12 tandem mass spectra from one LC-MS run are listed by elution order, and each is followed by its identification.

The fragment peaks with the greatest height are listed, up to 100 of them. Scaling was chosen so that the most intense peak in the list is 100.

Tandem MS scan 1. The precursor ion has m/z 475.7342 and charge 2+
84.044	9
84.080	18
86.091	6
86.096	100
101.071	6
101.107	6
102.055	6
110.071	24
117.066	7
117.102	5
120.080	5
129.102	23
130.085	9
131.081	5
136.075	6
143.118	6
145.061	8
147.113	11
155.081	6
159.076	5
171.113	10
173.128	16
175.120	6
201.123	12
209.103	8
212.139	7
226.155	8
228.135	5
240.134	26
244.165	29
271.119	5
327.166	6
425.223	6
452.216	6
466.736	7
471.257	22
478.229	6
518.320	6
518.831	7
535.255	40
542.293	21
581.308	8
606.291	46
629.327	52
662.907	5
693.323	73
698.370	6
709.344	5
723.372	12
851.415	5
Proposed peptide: GSLSAGSM(ox)PK [firm]
Modifications: oxidation on M8
Calculated monoisotopic mass: 949.4539 Da
Intensity explained: 74%
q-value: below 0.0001
Taxon: Toxoplasma gondii
Assigned peaks:
  84.080 imm(K-NH3)
  86.096 imm(L/I)
  101.107 imm(K)
  117.066 a2
  129.102 y1-H2O
  130.085 y1-NH3
  131.081 int(SA-CO)
  145.061 b2
  147.113 y1
  159.076 int(SA)
  173.128 int(SL-CO)
  201.123 int(SL)
  226.155 y2-H2O
  240.134 b3-H2O
  244.165 y2
  327.166 b4-H2O
  471.257 y5-CH4SO
  478.229 y4
  535.255 y5
  542.293 y6-CH4SO
  606.291 y6
  629.327 y7-CH4SO
  693.323 y7

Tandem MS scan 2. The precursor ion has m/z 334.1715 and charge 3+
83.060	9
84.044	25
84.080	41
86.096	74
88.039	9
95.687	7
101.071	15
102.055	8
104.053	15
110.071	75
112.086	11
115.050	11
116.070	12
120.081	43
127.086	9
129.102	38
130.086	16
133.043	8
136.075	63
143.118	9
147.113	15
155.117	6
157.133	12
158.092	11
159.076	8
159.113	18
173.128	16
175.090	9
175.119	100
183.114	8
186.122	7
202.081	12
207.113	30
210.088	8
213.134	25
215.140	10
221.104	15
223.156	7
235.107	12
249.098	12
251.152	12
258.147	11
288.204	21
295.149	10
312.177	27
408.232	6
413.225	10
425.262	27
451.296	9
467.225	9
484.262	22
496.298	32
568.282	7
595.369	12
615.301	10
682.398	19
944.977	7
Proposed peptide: TGC(cam)SVALHR [firm]
Modifications: carbamidomethylation on C3
Calculated monoisotopic mass: 999.4920 Da
Intensity explained: 42%
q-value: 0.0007
Taxon: Toxoplasma gondii
Assigned peaks:
  86.096 imm(L/I)
  110.071 imm(H)
  112.086 imm(R-NH3)
  133.043 imm(C(cam))
  158.092 y1-NH3
  159.076 b2
  175.119 y1
  213.134 y3^2
  258.147 int(SVA)
  295.149 y2-NH3
  312.177 y2
  408.232 y3-NH3
  425.262 y3
  496.298 y4
  595.369 y5
  682.398 y6

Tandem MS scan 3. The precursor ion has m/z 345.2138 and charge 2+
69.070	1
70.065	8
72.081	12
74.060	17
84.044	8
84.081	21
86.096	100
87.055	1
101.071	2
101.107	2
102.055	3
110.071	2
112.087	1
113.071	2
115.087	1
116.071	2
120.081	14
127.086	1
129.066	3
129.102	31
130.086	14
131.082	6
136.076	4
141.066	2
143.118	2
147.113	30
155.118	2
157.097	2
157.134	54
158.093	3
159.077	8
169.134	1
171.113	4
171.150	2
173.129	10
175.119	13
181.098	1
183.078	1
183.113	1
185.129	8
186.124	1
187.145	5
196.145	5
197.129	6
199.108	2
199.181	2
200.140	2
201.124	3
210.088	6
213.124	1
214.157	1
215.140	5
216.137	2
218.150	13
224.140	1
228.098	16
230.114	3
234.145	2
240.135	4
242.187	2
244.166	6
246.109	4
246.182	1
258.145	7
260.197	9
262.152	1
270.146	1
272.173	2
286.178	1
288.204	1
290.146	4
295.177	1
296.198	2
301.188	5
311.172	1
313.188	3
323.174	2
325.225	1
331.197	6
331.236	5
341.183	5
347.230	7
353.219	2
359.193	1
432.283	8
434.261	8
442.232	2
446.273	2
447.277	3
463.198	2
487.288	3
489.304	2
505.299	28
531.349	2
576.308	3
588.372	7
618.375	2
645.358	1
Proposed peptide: TGVTLAK [firm]
Modifications: none
Calculated monoisotopic mass: 688.4119 Da
Intensity explained: 48%
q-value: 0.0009
Taxon: Toxoplasma gondii
Assigned peaks:
  72.081 imm(V)
  74.060 a1
  84.081 imm(K-NH3)
  86.096 imm(L/I)
  101.107 imm(K)
  129.102 y1-H2O
  130.086 y1-NH3
  131.082 a2
  141.066 b2-H2O
  147.113 y1
  159.077 b2
  200.140 y2-H2O
  201.124 y2-NH3
  218.150 y2
  240.135 b3-H2O
  258.145 b3
  286.178 y6-NH3^2
  331.197 a4
  331.236 y3
  341.183 b4-H2O
  359.193 b4
  432.283 y4
  531.349 y5
  588.372 y6

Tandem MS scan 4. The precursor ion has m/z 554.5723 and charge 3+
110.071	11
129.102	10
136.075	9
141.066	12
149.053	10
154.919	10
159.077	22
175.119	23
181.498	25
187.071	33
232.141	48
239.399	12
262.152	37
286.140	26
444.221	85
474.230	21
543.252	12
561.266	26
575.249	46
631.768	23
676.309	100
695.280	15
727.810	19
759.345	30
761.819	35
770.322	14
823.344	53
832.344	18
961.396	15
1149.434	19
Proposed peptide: GEAAALGMEHSSC(cam)GER [good]
Modifications: carbamidomethylation on C13
Calculated monoisotopic mass: 1660.6934 Da
Intensity explained: 22%
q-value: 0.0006
Taxon: Toxoplasma gondii
Assigned peaks:
  110.071 imm(H)
  159.077 a2
  175.119 y1
  187.071 b2
  631.768 y11^2
  695.280 y6
  832.344 y7
  961.396 y8
  1149.434 y10
Further peaks fit a co-eluting peptide: ADVM(ox)TMPDGR, 2+, precursor 554.74. Ions: y2 232.141, b3 286.140, y4 444.221, y6 676.309, y7 823.344

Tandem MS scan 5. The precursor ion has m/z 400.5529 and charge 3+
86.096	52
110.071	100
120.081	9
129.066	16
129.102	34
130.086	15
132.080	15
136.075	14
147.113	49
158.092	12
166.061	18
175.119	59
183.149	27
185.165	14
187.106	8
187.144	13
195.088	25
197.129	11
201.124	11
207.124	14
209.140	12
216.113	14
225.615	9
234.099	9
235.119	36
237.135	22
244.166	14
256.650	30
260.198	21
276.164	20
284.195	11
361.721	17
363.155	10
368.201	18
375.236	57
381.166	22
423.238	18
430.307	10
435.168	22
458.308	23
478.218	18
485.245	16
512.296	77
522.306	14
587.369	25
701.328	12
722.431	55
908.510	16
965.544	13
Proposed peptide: PHGWPIHVTR [firm]
Modifications: none
Calculated monoisotopic mass: 1198.6360 Da
Intensity explained: 59%
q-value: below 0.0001
Taxon: Toxoplasma gondii
Assigned peaks:
  86.096 imm(L/I)
  110.071 imm(H)
  158.092 y1-NH3
  175.119 y1
  195.088 int(HG)
  201.124 int(VT)
  207.124 a2
  209.140 int(HV-CO)
  235.119 b2
  237.135 int(HV)
  256.650 y4^2
  276.164 y2
  361.721 y6^2
  368.201 y9^3
  375.236 y3
  381.166 int(HGW)
  478.218 b4
  512.296 y4
  722.431 y6
  908.510 y7
  965.544 y8

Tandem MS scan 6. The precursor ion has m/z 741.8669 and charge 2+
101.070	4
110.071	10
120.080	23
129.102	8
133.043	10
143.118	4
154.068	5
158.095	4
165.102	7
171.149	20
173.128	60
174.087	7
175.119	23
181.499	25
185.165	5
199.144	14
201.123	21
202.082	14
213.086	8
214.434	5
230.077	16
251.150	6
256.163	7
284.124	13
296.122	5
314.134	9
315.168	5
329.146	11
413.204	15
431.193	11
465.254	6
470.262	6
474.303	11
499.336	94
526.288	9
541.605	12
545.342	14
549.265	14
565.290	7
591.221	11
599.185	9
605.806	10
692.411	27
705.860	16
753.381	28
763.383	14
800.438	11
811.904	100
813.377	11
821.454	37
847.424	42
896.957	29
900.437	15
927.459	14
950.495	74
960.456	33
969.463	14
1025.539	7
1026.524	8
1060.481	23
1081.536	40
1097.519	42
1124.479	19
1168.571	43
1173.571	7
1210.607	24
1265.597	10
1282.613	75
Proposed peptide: TVNSMEEFASLVR [firm]
Modifications: none
Calculated monoisotopic mass: 1481.7184 Da
Intensity explained: 34%
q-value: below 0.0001
Taxon: Toxoplasma gondii
Assigned peaks:
  120.080 imm(F)
  158.095 y1-NH3
  173.128 a2
  175.119 y1
  201.123 b2
  315.168 b3
  474.303 y4
  545.342 y5
  692.411 y6
  821.454 y7
  950.495 y8
  1081.536 y9
  1168.571 y10
  1282.613 y11

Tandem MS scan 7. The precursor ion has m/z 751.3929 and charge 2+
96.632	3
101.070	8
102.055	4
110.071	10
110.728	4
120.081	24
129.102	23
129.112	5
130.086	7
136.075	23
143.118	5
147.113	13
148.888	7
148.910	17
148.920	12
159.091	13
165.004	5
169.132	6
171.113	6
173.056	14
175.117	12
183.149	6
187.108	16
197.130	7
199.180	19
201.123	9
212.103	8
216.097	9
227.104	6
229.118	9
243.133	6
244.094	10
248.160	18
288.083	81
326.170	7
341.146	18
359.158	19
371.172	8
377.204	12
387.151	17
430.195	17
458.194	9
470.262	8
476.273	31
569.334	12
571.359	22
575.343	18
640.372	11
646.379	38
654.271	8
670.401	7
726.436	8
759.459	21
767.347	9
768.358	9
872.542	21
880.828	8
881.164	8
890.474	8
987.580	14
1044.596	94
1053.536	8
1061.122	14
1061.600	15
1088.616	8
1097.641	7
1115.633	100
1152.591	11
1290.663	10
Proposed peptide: GDDVAGDLLAVVETK [firm]
Modifications: none
Calculated monoisotopic mass: 1500.7672 Da
Intensity explained: 57%
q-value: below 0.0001
Taxon: Toxoplasma gondii
Assigned peaks:
  102.055 imm(E)
  129.102 y1-H2O
  130.086 y1-NH3
  143.118 int(VA-CO)
  147.113 y1
  171.113 int(VA)
  173.056 b2
  201.123 int(DL-CO)
  229.118 int(DL)
  244.094 int(AGD)
  248.160 y2
  288.083 b3
  359.158 a4
  377.204 y3
  387.151 b4
  430.195 a5
  458.194 b5
  476.273 y4
  575.343 y5
  646.379 y6
  759.459 y7
  872.542 y8
  987.580 y9
  1044.596 y10
  1115.633 y11

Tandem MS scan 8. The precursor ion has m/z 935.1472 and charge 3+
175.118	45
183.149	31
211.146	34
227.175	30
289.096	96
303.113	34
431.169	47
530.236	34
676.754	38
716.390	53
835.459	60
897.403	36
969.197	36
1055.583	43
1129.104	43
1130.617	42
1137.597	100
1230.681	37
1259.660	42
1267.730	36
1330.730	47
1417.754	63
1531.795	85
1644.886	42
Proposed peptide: AAC(cam)QVPLANAYLNSAESLTLYQHLR [good]
Modifications: carbamidomethylation on C3
Calculated monoisotopic mass: 2802.4123 Da
Intensity explained: 73%
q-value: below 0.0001
Taxon: Toxoplasma gondii
Assigned peaks:
  175.118 y1
  183.149 int(PL-CO)
  211.146 int(PL)
  289.096 int(C(cam)Q)
  303.113 b3
  431.169 b4
  530.236 b5
  716.390 y5
  1129.104 y20-NH3^2
  1130.617 y9
  1137.597 y20^2
  1259.660 y10
  1330.730 y11
  1417.754 y12
  1531.795 y13
  1644.886 y14

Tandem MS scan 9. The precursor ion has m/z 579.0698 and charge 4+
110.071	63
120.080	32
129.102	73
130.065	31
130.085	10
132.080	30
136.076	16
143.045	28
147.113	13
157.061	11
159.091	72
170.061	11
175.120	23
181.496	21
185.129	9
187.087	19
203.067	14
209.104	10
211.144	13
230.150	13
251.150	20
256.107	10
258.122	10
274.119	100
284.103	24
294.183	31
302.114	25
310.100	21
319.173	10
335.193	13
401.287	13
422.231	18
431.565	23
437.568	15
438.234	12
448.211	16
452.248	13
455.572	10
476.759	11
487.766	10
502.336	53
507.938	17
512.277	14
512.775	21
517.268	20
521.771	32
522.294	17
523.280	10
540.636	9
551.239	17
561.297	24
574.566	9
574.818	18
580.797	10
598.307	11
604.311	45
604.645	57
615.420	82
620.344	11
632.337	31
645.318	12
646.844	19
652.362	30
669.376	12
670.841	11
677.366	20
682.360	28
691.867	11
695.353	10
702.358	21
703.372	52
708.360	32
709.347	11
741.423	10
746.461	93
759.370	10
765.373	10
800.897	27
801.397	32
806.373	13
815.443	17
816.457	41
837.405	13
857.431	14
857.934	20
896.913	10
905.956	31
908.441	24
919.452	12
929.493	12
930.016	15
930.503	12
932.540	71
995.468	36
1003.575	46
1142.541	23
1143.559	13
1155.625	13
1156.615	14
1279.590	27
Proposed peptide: ETKPPAAHLDLHAWMLTLLR [good]
Modifications: none
Calculated monoisotopic mass: 2312.2463 Da
Intensity explained: 34%
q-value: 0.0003
Taxon: Toxoplasma gondii
Assigned peaks:
  110.071 imm(H)
  159.091 imm(W)
  175.120 y1
  401.287 y3
  437.568 b12^3
  438.234 b4-H2O
  502.336 y4
  521.771 b10-H2O^2
  574.566 precursor-H2O^4
  574.818 precursor-NH3^4
  604.645 b16^3
  615.420 y5
  646.844 b12-H2O^2
  652.362 y17^3
  677.366 b7-H2O
  682.360 b13-H2O^2
  741.423 y12^2
  746.461 y6
  932.540 y7
  1003.575 y8
  1155.625 b11-H2O
  1156.615 b11-NH3
Further peaks fit a co-eluting peptide: DWSDPLAHIHFSAEGEVEFK, 4+, precursor 579.28. Ions: y1 147.113, y2 294.183, b2 302.114, y4 522.294, y6 708.360, y7 837.405, y8 908.441, y9 995.468, y10 1142.541

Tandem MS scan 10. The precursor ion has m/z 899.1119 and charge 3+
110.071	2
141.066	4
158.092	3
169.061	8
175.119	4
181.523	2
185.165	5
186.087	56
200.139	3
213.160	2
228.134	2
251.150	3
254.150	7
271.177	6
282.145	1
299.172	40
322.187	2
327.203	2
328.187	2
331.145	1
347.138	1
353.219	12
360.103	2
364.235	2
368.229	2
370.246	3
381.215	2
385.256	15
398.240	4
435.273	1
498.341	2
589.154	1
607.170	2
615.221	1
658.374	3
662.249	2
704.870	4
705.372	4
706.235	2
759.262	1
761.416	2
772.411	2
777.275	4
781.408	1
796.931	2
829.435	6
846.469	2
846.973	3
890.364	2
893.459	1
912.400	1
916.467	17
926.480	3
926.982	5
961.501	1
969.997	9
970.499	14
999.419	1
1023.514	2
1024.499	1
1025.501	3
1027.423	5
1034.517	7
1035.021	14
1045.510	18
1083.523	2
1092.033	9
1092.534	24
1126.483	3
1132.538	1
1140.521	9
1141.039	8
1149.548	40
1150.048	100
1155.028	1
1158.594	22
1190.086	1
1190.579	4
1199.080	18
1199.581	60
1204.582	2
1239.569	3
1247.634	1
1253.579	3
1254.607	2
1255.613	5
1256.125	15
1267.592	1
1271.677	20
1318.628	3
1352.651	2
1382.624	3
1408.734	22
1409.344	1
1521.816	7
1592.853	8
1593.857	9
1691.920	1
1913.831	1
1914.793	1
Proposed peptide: ANLVDDESC(cam)VALHLLESGNC(cam)IPLR [firm]
Modifications: carbamidomethylation on C9 and carbamidomethylation on C20
Calculated monoisotopic mass: 2694.3105 Da
Intensity explained: 74%
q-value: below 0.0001
Taxon: Toxoplasma gondii
Assigned peaks:
  110.071 imm(H)
  158.092 a2
  169.061 b2-NH3
  175.119 y1
  185.165 int(LV-CO)
  186.087 b2
  200.139 int(NL-CO)
  213.160 int(LV)
  228.134 int(NL)
  251.150 int(LH)
  271.177 a3
  282.145 b3-NH3
  299.172 b3
  322.187 int(ALH)
  327.203 int(NLV)
  328.187 int(LVD)
  331.145 int(C(cam)VA)
  347.138 int(SC(cam)V)
  360.103 int(DDE)
  364.235 int(LHL)
  368.229 y3-NH3
  370.246 a4
  381.215 b4-NH3
  385.256 y3
  398.240 b4
  435.273 int(ALHL)
  498.341 y4
  658.374 y5
  704.870 y12^2
  705.372 y12^2 iso1
  761.416 y13^2
  772.411 y6
  796.931 y14^2
  829.435 y7
  846.469 y15^2
  846.973 y15^2 iso1
  916.467 y8
  926.480 y16^2
  926.982 y16^2 iso1
  969.997 y17^2
  970.499 y17^2 iso1
  1034.517 y18^2
  1035.021 y18^2 iso1
  1045.510 y9
  1083.523 y19-NH3^2
  1092.033 y19^2
  1141.039 y20-NH3^2
  1149.548 y20^2
  1150.048 y20^2 iso1
  1158.594 y10
  1190.086 y21-H2O^2
  1190.579 y21-NH3^2
  1199.080 y21^2
  1255.613 y22^2
  1271.677 y11
  1408.734 y12
  1521.816 y13
  1592.853 y14
  1593.857 y14 iso1
  1691.920 y15

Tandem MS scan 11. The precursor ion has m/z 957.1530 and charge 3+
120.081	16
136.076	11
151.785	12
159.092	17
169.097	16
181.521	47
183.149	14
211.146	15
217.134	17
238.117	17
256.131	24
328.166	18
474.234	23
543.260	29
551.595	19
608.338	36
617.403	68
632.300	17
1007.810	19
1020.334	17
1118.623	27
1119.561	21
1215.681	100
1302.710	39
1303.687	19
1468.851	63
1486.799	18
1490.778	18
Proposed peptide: ASPASFAPSFAPFTSTSPSQNTAPLFLK [good]
Modifications: none
Calculated monoisotopic mass: 2868.4334 Da
Intensity explained: 63%
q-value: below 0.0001
Taxon: Toxoplasma gondii
Assigned peaks:
  120.081 imm(F)
  169.097 int(PA)
  183.149 int(PL-CO)
  211.146 int(PL)
  238.117 b3-H2O
  256.131 b3
  474.234 int(PASFA)
  543.260 b6-H2O
  608.338 y11^2
  617.403 y5
  632.300 b7
  1118.623 y10
  1119.561 y21^2
  1215.681 y11
  1302.710 y12
  1490.778 y14

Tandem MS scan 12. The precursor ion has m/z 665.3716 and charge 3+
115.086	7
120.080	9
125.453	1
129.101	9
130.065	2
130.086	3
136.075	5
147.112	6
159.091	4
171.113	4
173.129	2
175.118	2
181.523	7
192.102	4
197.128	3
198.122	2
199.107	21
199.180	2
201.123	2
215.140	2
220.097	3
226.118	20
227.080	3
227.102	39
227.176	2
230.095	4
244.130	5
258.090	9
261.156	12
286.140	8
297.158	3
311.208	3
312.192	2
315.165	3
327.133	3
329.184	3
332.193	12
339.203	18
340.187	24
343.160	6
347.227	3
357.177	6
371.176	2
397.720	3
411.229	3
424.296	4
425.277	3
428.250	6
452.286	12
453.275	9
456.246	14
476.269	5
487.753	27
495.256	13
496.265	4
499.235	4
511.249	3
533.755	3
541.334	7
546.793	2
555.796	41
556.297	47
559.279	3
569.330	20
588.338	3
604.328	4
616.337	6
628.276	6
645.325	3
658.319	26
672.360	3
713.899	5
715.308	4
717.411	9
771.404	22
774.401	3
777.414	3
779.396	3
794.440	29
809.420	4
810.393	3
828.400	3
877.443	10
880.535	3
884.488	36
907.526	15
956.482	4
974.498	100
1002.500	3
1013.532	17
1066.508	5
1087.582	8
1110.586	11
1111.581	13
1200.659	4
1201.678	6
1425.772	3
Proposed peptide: LGDAVLPQLLPC(cam)LQESLK [firm]
Modifications: carbamidomethylation on C12
Calculated monoisotopic mass: 1993.0918 Da
Intensity explained: 40%
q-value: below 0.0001
Taxon: Toxoplasma gondii
Assigned peaks:
  129.101 y1-H2O
  130.086 y1-NH3
  147.112 y1
  171.113 b2
  286.140 b3
  329.184 a4
  339.203 int(LPQ)
  343.160 int(GDAV)
  347.227 y3
  357.177 b4
  371.176 int(LPC(cam))
  428.250 a5
  452.286 int(LPQL)
  456.246 b5
  476.269 y4
  487.753 y8^2
  499.235 int(PC(cam)LQ)
  541.334 a6
  569.330 b6
  604.328 y5
  628.276 int(PC(cam)LQE)
  715.308 int(PC(cam)LQES)
  717.411 y6
  777.414 b8-NH3
  794.440 b8
  877.443 y7
  907.526 b9
  956.482 y8-H2O
  974.498 y8
  1087.582 y9
  1200.659 y10
  1425.772 y12

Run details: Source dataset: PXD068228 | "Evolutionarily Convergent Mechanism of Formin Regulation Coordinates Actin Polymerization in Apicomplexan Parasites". Sample organism: Toxoplasma gondii ME49. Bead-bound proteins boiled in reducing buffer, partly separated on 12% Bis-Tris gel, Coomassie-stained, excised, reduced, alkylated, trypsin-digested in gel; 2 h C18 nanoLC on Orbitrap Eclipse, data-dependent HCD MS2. Sample details: strain: ME49; extract: in-gel tryptic digest. Protein digestion was performed with trypsin. Data acquired on Orbitrap Eclipse.